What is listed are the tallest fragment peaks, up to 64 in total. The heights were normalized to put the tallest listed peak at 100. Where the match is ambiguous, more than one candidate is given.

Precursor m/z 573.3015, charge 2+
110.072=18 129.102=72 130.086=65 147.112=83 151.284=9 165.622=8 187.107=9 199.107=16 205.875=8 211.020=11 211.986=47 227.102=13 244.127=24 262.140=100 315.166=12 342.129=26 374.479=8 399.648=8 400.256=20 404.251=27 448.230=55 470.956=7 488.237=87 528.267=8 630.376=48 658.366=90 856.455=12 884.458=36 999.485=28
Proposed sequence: RYQPLPEDK, confident
Mods: none
Formula: C51H80N14O16
Intensity explained: 73%
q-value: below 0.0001
Protein's organism: Bacillus subtilis
Residues whose order the peaks leave open: R1-Q3, P4-L5, P6-E7
What each peak is:
129.10 y1-H2O
130.09 y1-NH3
147.11 y1
199.11 internal PE-CO
227.10 internal PE
244.13 y2-H2O
262.14 y2
342.13 internal PED
448.23 b3
488.24 y4
658.37 b5
884.46 b7
999.49 b8

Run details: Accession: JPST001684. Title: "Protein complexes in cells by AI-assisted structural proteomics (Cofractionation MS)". The sample was obtained from Bacillus subtilis subsp. subtilis str. 168. Sample conditions: strain: 168. The digest was prepared with trypsin. Mass spectrometer: Q Exactive.